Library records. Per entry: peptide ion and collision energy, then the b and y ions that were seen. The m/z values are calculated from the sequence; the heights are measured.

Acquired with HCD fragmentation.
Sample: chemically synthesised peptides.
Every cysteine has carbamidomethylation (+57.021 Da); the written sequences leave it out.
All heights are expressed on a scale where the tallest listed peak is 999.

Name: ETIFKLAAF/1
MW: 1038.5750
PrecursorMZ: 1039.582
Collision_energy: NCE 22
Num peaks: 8
344.182 100 b3
491.250 140 b4
549.340 80 y5
619.345 120 b5
696.408 70 y6
732.429 599 b6
803.466 699 b7
874.503 999 b8

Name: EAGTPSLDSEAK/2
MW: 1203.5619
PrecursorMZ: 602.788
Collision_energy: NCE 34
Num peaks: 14
147.113 60 y1
201.087 110 b2
218.150 140 y2
258.108 60 b3
347.193 30 y3
359.156 40 b4
423.714 280 y8 2+
434.225 180 y4
549.251 130 y5
662.336 130 y6
749.368 220 y7
846.420 999 y8
947.468 20 y9
1004.490 120 y10

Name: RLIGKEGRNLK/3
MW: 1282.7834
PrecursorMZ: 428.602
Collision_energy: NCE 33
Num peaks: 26
147.113 447 y1
260.197 66 y2
270.192 447 b2
284.700 39 b5 2+
294.185 342 y5 2+
349.221 276 b6 2+
358.706 131 y6 2+
374.240 66 y3
383.277 355 b3
422.754 79 y7 2+
440.298 986 b4
451.264 92 y8 2+
455.783 210 b8 2+
507.806 53 y9 2+
512.804 999 b9 2+
530.341 39 y4
564.348 53 y10 2+
568.393 473 b5
569.346 539 b10 2+
587.362 762 y5
697.436 118 b6
716.405 776 y6
754.457 13 b7
844.500 39 y7
901.521 131 y8
1014.605 26 y9

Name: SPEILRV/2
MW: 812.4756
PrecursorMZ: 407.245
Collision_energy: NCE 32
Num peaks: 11
118.086 50 y1
185.092 200 b2
274.187 100 y2
314.135 110 b3
348.706 80 b6 2+
363.729 549 y6 2+
387.271 290 y3
500.355 709 y4
540.303 70 b5
629.398 999 y5
726.451 110 y6